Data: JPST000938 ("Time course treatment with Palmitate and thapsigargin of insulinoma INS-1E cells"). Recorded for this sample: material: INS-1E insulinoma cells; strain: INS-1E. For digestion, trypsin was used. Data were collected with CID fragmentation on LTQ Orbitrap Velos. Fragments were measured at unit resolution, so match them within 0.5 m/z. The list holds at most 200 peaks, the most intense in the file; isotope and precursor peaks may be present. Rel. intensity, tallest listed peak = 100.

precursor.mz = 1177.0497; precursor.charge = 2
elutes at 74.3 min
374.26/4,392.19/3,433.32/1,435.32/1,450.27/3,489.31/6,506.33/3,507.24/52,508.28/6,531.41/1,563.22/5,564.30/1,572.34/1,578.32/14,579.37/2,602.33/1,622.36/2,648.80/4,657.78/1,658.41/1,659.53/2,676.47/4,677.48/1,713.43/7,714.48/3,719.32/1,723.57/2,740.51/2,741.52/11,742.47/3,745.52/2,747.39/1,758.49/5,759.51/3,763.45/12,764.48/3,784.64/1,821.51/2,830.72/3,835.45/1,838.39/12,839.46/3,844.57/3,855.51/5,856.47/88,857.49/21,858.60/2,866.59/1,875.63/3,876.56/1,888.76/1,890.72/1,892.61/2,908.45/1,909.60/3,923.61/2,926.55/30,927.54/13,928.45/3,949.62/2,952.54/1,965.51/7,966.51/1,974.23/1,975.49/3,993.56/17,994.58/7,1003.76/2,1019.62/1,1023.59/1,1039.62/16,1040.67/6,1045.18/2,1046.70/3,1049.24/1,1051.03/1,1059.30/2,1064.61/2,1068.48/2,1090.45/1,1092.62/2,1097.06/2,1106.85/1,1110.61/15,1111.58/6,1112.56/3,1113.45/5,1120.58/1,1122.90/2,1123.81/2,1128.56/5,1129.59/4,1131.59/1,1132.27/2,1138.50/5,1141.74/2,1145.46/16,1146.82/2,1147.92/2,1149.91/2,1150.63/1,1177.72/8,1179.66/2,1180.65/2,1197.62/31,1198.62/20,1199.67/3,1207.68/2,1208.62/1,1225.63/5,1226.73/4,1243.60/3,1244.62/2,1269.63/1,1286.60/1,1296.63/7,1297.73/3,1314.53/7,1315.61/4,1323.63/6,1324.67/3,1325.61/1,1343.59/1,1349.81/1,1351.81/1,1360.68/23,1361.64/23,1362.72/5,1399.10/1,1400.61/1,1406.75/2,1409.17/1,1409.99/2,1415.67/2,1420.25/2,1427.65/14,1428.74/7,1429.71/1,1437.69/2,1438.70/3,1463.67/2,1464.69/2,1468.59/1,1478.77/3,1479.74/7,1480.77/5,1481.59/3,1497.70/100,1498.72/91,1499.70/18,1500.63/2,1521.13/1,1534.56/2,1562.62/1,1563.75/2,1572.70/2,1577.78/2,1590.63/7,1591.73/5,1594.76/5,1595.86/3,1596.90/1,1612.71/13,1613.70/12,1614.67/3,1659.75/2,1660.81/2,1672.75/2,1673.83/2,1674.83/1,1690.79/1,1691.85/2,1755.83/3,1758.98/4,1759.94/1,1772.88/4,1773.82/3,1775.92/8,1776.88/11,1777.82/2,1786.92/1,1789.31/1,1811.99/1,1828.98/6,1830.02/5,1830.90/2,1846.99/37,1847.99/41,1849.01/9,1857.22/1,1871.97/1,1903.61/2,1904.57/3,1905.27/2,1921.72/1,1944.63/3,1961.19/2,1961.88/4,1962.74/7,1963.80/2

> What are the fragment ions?
mz,ion
450.27,y3
563.22,y4
676.47,y5
763.45,y6
926.55,y7
1039.62,y8
1110.61,y9
1197.62,y10
1360.68,y11
1497.70,y12
1612.71,y13
1775.92,y14
1846.99,y15
1961.88,y16
392.19,b1
507.24,b2
578.32,b3
741.52,b4
856.47,b5
993.56,b6
1243.60,b8
1314.53,b9
1427.65,b10
1590.63,b11
1092.62,y9-18
1479.74,y12-18
1594.76,y13-18
1828.98,y15-18
489.31,b2-18
838.39,b5-18
975.49,b6-18
1138.50,b7-18
1225.63,b8-18
1296.63,b9-18
1772.88,b13-18
713.43,a4
965.51,a6
1128.56,a7
508.28,b2 M+1
564.30,y4 M+1
579.37,b3 M+1
677.48,y5 M+1
742.47,b4 M+1
764.48,y6 M+1
839.46,b5-18 M+1
857.49,b5 M+1
927.54,y7 M+1
994.58,b6 M+1
1040.67,y8 M+1
1111.58,y9 M+1
1198.62,y10 M+1
1226.73,b8-18 M+1
1244.62,b8 M+1
1297.73,b9-18 M+1
1315.61,b9 M+1
1361.64,y11 M+1
1428.74,b10 M+1
1498.72,y12 M+1
1591.73,b11 M+1
1613.70,y13 M+1
1773.82,b13-18 M+1
1830.02,y15-18 M+1
1847.99,y15 M+1

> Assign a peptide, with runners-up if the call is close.
[iTRAQ8plex]-SDAYDHYSAIYSLLC[Carbamidomethyl]DR (confidence 99%)